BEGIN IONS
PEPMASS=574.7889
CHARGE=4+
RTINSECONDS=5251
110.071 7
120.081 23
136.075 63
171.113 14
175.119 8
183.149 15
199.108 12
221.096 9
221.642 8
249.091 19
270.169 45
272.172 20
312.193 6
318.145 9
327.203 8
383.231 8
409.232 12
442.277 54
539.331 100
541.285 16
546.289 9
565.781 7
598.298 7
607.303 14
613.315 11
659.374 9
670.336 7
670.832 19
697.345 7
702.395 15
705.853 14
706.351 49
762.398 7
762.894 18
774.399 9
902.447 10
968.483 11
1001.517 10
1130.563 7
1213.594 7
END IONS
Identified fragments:
120.081: F immonium
136.075: Y immonium
171.113: LG internal
175.119: y1
199.108: TP internal
221.096: a2
221.642: y4(2+)
249.091: b2
270.169: y5(2+)
318.145: a3
327.203: PTK internal
442.277: y4
539.331: y5
565.781: b10(2+)
607.303: b11-H2O(2+)
702.395: y6
902.447: b8
1001.517: b9
1130.563: b10
1213.594: b11-H2O
Candidate: M(ox)TPTKPMVVETFSEYPPLGR
Probability correct: 0.80
Alternative assignments: MTPTKPM(ox)VVETFSEYPPLGR (confidence 0.05)

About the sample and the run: Sample from Arabidopsis thaliana. The sample: genotype: DCS3 overexpression (HA tag); treatment: immunoprecipitation bait DCS3 (HA tag). Proteolysis: trypsin. Fragmentation: HCD; instrument: Orbitrap Fusion.